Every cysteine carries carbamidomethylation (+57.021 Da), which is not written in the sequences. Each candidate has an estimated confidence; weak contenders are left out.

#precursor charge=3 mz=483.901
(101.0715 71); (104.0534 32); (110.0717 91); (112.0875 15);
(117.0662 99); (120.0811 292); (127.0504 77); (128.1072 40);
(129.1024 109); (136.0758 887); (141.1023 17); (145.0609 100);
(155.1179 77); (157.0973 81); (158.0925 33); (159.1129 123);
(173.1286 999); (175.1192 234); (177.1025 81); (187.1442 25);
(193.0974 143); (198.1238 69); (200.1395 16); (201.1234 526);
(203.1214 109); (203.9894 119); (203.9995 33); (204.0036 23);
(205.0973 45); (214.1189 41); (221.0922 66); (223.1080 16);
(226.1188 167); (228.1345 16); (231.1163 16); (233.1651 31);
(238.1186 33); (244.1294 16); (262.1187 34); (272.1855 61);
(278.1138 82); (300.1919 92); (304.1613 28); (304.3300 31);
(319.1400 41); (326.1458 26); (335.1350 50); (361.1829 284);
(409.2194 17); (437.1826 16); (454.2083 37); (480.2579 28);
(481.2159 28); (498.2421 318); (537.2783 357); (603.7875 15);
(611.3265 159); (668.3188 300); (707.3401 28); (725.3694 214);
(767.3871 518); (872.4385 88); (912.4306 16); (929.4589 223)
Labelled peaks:
* 110.07 = immonium H
* 112.09 = immonium R-NH3
* 117.07 = a2
* 120.08 = immonium F
* 127.05 = b2-H2O
* 129.10 = int. VG-CO
* 136.08 = immonium Y
* 145.06 = b2
* 157.10 = int. VG
* 158.09 = y1-NH3
* 175.12 = y1
* 177.10 = int. GF-CO
* 193.10 = int. GY-CO
* 200.14 = int. NL-CO
* 205.10 = int. GF
* 214.12 = int. VGG
* 221.09 = int. GY
* 226.12 = b3-H2O
* 228.13 = int. NL
* 244.13 = b3
* 262.12 = int. FN
* 278.11 = int. GGY
* 304.16 = y2
* 319.14 = int. GFN
* 335.14 = int. GGYG
* 361.18 = y3
* 481.22 = y4-NH3
* 498.24 = y4
* 603.79 = y11(2+)
* 611.33 = y5
* 725.37 = y6
* 872.44 = y7
* 912.43 = y8-NH3
* 929.46 = y8
Likeliest peptide: GSVGGYGFNLHGER
Conf.: 0.99
Modified residues: none
Calculated monoisotopic mass: 1448.6797 Da
Share of listed intensity explained: 52%
Bond coverage: 10 of 13
Precursor neutral mass: 1448.681 Da
Order taken from the database: G1-S2, G4-Y6

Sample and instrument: Peptides were produced with trypsin as the protease. Note that the instrument was Q Exactive.